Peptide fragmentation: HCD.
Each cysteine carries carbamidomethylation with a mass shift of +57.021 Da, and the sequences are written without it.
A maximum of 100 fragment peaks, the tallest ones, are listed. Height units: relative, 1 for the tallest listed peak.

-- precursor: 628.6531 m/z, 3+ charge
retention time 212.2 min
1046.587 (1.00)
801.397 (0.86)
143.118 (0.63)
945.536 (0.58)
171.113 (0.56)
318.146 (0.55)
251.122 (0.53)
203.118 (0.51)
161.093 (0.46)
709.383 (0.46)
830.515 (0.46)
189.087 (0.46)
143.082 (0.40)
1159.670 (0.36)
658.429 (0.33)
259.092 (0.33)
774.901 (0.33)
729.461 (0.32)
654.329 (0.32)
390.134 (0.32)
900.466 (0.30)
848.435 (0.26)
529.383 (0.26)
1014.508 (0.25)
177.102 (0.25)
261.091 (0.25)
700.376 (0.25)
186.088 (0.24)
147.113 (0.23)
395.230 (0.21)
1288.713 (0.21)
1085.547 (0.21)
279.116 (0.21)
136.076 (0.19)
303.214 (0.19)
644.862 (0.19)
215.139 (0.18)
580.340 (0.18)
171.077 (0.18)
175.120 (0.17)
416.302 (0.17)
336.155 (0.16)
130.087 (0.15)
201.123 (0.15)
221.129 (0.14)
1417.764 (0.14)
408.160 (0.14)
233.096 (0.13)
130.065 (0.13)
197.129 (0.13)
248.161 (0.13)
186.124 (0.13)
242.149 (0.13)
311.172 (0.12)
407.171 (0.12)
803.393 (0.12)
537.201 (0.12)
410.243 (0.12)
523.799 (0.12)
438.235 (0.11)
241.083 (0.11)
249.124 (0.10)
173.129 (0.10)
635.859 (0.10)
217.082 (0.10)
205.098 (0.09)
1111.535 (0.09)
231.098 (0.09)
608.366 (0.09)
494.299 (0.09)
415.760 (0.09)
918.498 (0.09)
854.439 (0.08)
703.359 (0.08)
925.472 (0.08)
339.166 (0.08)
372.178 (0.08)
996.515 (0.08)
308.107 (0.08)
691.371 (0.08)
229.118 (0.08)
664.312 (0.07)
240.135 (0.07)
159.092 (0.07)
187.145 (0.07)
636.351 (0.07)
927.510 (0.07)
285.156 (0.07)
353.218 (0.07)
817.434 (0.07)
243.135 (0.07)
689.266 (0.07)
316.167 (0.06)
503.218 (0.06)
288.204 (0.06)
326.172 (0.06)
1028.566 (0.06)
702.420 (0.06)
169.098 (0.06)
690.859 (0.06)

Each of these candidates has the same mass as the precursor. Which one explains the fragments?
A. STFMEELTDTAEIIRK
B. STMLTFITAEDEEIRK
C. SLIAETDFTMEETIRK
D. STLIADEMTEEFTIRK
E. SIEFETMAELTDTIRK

The answer is A. How many b and y ions does each candidate match? 21 for A, 5 for B, 4 for C, 5 for D and 6 for E.

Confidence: very high, 99%
Peak annotations: y1-17 at 130.087, y1 at 147.113, a2 at 161.093, b2-18 at 171.077, internal-LT-28 at 187.145, b2 at 189.087, internal-LT-18 at 197.129, internal-LT at 215.139, internal-TD at 217.082, internal-TF-28 at 221.129, internal-EE-28 at 231.098, internal-ME-28 at 233.096, internal-EE-18 at 241.083, internal-EL at 243.135, internal-TF at 249.124, internal-FM-28 at 251.122, internal-EE at 259.092, internal-ME at 261.091, internal-FM at 279.116, y2 at 303.214, b3-18 at 318.146, b3 at 336.155, internal-EEL at 372.178, internal-MEE at 390.134, internal-FME at 408.160, y7(2+) at 415.760, y3 at 416.302, internal-MEEL at 503.218, y9(2+) at 523.799, y4 at 529.383, internal-FMEE at 537.201, y10(2+) at 580.340, y11-18(2+) at 635.859, y11-17(2+) at 636.351, y11(2+) at 644.862, y5 at 658.429, y12-18(2+) at 700.376, y12(2+) at 709.383, y6 at 729.461, y13(2+) at 774.901, y7 at 830.515, y14(2+) at 848.435, y8 at 945.536, y9-18 at 1028.566, y9 at 1046.587, y10 at 1159.670, y11 at 1288.713, y12 at 1417.764
Apparently also in the isolation window: GLANVFCVFTK, charge 2, m/z 628.33; its peaks: b2 at 171.113, b3 at 242.149, y2 at 248.161, y3 at 395.230, y4 at 494.299, y5 at 654.329, y6 at 801.397, y7 at 900.466, y8 at 1014.508, y9 at 1085.547